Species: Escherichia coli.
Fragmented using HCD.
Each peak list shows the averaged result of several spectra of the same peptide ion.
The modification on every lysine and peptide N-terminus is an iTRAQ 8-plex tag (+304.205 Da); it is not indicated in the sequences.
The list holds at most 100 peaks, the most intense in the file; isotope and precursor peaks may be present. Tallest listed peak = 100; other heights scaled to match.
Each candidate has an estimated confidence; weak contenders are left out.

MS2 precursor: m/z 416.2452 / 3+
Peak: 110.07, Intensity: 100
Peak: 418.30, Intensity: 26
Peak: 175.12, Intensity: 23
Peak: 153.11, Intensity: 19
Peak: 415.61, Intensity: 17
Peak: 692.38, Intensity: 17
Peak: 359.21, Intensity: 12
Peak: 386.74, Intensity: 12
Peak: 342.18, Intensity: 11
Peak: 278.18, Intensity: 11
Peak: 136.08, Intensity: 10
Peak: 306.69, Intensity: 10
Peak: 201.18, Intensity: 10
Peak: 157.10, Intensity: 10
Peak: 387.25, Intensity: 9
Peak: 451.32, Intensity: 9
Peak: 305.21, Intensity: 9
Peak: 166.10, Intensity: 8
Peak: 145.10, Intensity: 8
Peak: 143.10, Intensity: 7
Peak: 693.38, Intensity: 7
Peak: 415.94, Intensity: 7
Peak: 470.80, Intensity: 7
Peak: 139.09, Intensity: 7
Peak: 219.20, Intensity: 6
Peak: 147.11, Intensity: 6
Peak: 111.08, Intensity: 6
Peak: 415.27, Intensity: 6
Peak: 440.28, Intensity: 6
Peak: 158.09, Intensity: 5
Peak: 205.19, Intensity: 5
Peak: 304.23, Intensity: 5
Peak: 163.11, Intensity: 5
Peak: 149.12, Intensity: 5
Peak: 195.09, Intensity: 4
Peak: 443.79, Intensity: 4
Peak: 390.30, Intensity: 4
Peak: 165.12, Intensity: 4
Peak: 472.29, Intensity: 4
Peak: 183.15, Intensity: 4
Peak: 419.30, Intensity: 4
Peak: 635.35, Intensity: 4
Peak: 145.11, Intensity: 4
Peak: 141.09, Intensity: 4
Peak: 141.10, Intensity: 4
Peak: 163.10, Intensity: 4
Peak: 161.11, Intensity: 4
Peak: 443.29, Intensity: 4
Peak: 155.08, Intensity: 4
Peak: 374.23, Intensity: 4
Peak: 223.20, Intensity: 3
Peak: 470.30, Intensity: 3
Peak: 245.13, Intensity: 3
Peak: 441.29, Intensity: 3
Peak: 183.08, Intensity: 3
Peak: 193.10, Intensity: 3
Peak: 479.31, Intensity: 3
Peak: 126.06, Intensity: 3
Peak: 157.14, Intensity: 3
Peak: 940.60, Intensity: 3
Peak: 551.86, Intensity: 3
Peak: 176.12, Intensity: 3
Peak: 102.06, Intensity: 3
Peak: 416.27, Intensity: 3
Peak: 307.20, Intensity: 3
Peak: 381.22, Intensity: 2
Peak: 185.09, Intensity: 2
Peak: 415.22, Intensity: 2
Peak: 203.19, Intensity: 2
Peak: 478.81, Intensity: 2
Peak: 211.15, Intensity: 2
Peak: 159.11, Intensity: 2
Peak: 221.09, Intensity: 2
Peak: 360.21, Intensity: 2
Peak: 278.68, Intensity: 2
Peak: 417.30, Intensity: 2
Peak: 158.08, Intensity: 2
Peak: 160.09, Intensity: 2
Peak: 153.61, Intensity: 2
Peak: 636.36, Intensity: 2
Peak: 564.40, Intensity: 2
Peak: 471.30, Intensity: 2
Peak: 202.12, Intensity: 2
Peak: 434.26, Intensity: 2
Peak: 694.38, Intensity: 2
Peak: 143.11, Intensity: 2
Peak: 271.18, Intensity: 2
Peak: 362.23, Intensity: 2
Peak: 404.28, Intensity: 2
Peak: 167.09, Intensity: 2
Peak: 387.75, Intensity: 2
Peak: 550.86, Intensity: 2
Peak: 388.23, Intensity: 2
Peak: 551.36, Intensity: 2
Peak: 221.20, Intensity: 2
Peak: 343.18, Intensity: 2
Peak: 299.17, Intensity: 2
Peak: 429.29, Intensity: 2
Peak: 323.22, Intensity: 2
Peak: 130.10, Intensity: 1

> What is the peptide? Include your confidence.
LHGYLPSR
Confidence: near certain
Close rivals: none in contention

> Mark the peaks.
mz,ion
110.07,imm(H)
418.30,b1
175.12,y1
692.38,y6
359.21,y3
342.18,y3-NH3
278.18,b2^2+
136.08,imm(Y)
306.69,b3^2+
157.10,int PS-CO
305.21,intact tag
693.38,y6 13C
111.08,imm(H) 13C
158.09,y1-NH3
195.09,int HG
390.30,a1
472.29,y4
183.15,int LP-CO
419.30,b1 13C
635.35,y5
245.13,y2-NH3
193.10,int GY-CO
176.12,y1 13C
307.20,b3^2+ 13C
185.09,int PS
211.15,int LP
221.09,int GY
360.21,y3 13C
278.68,b2^2+ 13C
636.36,y5 13C
694.38,y6 13C2
167.09,int HG-CO
388.23,b4^2+
343.18,y3-NH3 13C

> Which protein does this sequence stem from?
Pyruvate dehydrogenase E1 component (aceE, P0AFG8), residues 459 to 466.

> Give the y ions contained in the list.
y1, y3, y4, y5 and y6.

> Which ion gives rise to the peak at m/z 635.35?
m/z 635.35 is due to y5, that is, the last 5 residues (YLPSR), charge 1+.

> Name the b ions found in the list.
b1, b2, b3 and b4.